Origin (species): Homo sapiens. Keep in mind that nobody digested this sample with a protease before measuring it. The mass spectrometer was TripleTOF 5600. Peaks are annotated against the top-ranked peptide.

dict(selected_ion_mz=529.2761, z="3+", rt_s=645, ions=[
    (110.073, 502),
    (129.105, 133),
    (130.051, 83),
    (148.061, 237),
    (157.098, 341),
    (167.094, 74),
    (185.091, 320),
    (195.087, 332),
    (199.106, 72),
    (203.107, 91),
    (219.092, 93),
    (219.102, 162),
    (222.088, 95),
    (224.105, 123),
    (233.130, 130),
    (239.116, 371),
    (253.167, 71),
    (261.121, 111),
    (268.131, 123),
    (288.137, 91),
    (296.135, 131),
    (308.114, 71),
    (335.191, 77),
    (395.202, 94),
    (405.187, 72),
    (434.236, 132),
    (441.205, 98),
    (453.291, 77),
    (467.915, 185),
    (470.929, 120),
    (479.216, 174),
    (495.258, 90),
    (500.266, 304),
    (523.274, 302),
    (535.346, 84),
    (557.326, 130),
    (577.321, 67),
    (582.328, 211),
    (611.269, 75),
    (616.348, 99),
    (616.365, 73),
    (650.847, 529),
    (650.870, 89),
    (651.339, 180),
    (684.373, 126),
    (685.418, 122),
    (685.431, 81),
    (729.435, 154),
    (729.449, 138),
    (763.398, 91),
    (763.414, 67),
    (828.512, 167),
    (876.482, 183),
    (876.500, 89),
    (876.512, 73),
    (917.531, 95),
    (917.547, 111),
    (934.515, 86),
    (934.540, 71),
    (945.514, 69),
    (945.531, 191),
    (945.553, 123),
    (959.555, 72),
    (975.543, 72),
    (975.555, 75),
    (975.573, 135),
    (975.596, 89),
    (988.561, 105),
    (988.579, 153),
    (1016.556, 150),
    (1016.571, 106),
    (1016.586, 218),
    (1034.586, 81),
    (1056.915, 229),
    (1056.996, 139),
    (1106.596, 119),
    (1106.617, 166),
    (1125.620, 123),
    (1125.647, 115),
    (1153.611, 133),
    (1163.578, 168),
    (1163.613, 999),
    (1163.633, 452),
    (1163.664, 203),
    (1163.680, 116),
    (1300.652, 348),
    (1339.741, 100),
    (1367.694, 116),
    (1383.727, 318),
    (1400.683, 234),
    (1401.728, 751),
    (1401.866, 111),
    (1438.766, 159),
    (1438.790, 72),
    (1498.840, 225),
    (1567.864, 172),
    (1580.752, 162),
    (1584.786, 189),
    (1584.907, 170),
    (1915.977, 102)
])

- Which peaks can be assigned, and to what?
  1401.728 -> y12+, 650.847 -> y11++, 110.073 -> imm(H), 1163.633 -> y10+, 157.098 -> a2+, 185.091 -> b2+, 1383.727 -> y12-H2O+, 500.266 -> y13+++, 523.274 -> parent-H2O+++, 148.061 -> y1+, 467.915 -> y12+++, 479.216 -> y4+, 1438.766 -> b13+, 434.236 -> y11+++, 296.135 -> int THG, 684.373 -> b12++, 268.131 -> b3-H2O+, 1106.596 -> y9+, 288.137 -> int GMV, 876.500 -> y7+, 130.051 -> y1-H2O+, 975.555 -> y8+, 611.269 -> b6+, 405.187 -> b4-H2O+, 763.414 -> y6+

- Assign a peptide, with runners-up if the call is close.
  1. SPTHGMVIRKPYAE [firm]